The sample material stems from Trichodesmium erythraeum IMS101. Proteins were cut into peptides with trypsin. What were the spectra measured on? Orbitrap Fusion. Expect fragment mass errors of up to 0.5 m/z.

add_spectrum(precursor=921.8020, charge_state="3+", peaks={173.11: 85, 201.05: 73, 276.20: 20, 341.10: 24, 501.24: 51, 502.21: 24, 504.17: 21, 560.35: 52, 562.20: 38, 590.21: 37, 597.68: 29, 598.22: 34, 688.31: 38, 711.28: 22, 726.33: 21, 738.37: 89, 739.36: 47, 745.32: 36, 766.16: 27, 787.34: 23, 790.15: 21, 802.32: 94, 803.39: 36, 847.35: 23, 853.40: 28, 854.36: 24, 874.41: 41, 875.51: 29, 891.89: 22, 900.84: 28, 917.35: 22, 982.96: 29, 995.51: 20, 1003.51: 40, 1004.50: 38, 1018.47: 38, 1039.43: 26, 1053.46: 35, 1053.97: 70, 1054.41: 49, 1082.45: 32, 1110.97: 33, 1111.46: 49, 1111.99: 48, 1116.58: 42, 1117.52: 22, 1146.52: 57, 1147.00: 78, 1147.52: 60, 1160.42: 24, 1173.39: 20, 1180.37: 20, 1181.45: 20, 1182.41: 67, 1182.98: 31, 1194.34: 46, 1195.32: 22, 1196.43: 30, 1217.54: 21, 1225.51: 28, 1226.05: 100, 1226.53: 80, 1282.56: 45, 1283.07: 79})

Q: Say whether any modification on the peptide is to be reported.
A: None to report.

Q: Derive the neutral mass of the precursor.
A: 2762.384 Da, obtained as 3 × (m/z − 1.00728).

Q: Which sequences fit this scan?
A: TVISAADAAGRFPSTSDLESVQGSIQR
Confidence in the match: 99%

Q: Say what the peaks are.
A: 173.11 a(2), 201.05 b(2), 560.35 y(5), 688.31 y(6), 711.28 b(8)-H2O, 787.34 y(7), 802.32 y(15)(2+), 874.41 y(8), 875.51 y(8) 13C, 982.96 y(18)(2+), 995.51 b(11)-H2O, 1003.51 y(9), 1018.47 y(19)(2+), 1053.97 y(20)(2+), 1111.46 y(21)(2+), 1116.58 y(10), 1117.52 y(10) 13C, 1147.00 y(22)(2+), 1182.41 y(23)(2+), 1226.05 y(24)(2+), 1282.56 y(25)(2+)